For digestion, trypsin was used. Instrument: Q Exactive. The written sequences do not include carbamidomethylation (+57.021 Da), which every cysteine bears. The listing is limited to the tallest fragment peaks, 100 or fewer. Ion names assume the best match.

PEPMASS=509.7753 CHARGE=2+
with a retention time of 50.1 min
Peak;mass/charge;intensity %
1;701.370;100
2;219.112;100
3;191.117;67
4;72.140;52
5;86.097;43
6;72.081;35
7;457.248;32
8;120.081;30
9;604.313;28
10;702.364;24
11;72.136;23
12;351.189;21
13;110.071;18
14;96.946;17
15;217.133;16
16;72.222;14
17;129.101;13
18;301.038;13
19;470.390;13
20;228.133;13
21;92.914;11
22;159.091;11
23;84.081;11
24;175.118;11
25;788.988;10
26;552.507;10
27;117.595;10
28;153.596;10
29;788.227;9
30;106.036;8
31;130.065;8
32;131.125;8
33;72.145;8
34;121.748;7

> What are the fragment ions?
{"72.081": "imm. V", "120.081": "imm. F", "175.118": "y1", "191.117": "a2", "219.112": "b2", "351.189": "y7^2", "457.248": "y5", "604.313": "y6", "701.370": "y7"}

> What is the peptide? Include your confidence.
AFVPFGAGPR
How sure: 99%

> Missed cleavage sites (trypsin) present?
Zero.